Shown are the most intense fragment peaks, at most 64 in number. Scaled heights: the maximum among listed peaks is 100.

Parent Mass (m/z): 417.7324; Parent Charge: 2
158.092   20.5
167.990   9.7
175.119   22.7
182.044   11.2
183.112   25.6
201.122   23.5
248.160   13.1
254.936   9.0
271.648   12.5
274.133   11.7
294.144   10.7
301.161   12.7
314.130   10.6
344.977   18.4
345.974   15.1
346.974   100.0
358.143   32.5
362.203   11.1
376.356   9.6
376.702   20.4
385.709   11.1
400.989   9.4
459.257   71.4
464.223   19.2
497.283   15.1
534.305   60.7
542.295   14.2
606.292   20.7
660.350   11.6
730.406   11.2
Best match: SGRPVYR (confidence 85%)
PTMs: none; Molecular formula: C36H59N13O10; Monoisotopic mass: 833.4508 Da; Precursor error: -0.6 ppm; Intensity explained: 24%; Cleavages seen: 3 of 6; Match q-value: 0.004; Residues the ladder does not order: S1-R3, P4-V5
Annotation: 175.119 (y1), 534.305 (y4), 301.161 (b3), 497.283 (b5), 660.350 (b6), 158.092 (y1-NH3), 730.406 (y6-NH3)

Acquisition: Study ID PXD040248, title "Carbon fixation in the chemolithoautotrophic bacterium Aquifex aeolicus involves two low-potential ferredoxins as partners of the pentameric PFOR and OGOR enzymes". Sample species: Aquifex aeolicus. Recorded for this sample: strain: VF5; material: cells; medium: SME mineral medium with thiosulfate under H2/CO2; time: late exponential phase; extract: total protein extract (5% SDS), S-Trap digestion. Digestion: trypsin. Fragment spectra were generated by HCD and measured on Q Exactive.